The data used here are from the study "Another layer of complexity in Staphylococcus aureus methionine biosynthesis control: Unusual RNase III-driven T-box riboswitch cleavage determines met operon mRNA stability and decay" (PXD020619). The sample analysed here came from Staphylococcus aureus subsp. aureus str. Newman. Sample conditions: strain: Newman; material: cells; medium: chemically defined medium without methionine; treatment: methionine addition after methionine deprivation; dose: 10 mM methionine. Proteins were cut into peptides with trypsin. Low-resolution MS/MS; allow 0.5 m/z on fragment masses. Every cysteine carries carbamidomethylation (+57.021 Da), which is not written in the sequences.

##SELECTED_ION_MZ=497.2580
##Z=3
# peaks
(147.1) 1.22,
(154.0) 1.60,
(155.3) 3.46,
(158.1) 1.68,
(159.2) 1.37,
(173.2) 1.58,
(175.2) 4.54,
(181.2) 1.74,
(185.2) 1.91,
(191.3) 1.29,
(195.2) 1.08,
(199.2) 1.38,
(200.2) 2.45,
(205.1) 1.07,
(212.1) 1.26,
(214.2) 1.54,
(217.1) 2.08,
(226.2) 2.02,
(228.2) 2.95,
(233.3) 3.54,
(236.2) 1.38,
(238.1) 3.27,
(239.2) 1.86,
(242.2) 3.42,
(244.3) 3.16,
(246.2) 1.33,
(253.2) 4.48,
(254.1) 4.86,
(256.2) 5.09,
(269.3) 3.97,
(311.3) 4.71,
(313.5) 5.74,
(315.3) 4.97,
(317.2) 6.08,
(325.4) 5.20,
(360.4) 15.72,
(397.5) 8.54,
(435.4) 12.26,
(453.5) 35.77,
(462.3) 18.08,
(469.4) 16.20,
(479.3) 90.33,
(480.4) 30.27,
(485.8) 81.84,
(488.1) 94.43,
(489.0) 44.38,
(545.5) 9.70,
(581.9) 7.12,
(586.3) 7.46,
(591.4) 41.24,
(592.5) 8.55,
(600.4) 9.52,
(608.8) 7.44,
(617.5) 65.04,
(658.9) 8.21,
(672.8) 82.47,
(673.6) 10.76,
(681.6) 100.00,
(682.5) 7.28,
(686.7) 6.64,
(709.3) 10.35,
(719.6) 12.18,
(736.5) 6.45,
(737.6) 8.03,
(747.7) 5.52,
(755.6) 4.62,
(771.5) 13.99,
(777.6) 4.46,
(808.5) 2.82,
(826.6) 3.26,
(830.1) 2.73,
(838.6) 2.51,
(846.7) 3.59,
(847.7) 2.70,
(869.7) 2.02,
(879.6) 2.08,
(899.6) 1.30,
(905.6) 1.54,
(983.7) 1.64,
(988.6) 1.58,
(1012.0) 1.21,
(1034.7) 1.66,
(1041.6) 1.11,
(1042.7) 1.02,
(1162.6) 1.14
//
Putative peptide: KQAQESVKSEAER
Match confidence: firm, 98%
Molecular formula: C60H104N20O24 | Calculated mass: 1488.7532 Da | Share of listed intensity explained: 30% | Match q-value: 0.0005 | Organism: Staphylococcus aureus | Neutral mass: 1488.752 Da | Order taken from the database: Q4-E5, S6-V7, S9-E12
Matched peaks: 175.2 -> y1, 591.4 -> y5, 719.6 -> y6, 360.4 -> y6++, 453.5 -> y8++, 581.9 -> y10++, 617.5 -> y11++, 681.6 -> y12++, 771.5 -> b7, 899.6 -> b8, 311.3 -> b3-NH3, 592.5 -> y5 isotope